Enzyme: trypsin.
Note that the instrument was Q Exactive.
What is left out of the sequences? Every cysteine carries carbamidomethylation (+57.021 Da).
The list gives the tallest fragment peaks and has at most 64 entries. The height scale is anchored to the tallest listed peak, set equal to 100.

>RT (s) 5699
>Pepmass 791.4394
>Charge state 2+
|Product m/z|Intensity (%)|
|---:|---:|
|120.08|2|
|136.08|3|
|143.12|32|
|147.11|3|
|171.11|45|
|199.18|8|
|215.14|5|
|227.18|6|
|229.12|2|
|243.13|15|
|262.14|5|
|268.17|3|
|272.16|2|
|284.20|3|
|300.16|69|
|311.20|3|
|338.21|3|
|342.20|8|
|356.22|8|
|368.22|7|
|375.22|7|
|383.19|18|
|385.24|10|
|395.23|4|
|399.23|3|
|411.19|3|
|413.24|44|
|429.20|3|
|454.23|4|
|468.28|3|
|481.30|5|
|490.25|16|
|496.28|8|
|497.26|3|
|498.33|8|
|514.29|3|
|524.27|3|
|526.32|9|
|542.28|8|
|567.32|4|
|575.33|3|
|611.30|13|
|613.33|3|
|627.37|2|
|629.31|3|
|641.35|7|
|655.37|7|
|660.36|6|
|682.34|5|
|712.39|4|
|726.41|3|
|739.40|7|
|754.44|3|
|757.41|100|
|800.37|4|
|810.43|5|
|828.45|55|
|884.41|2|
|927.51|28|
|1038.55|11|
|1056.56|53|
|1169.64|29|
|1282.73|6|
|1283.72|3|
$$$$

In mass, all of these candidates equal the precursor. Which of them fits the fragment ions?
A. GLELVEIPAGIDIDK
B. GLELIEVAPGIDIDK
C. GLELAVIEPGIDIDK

B: GLELIEVAPGIDIDK.

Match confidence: near certain
Matched peaks:
| m/z | ion |
|---|---|
| 147.11 | y1 |
| 262.14 | y2 |
| 375.22 | y3 |
| 490.25 | y4 |
| 660.36 | y6 |
| 757.41 | y7 |
| 828.45 | y8 |
| 927.51 | y9 |
| 1056.56 | y10 |
| 1169.64 | y11 |
| 1282.73 | y12 |
| 171.11 | b2 |
| 300.16 | b3 |
| 413.24 | b4 |
| 526.32 | b5 |
| 655.37 | b6 |
| 754.44 | b7 |
| 739.40 | y7-H2O |
| 810.43 | y8-H2O |
| 1038.55 | y10-H2O |
| 395.23 | b4-H2O |
| 143.12 | a2 |
| 272.16 | a3 |
| 385.24 | a4 |
| 498.33 | a5 |
| 627.37 | a6 |
| 199.18 | int. LI-CO |
| 215.14 | int. LE-CO |
| 227.18 | int. LI |
| 229.12 | int. EV |
| 243.13 | int. LE |
| 268.17 | int. VAP |
| 338.21 | int. LEL-H2O |
| 342.20 | int. IEV |
| 356.22 | int. LEL |
| 383.19 | int. PGID |
| 399.23 | int. GIDI |
| 496.28 | int. PGIDI |
| 611.30 | int. PGIDID |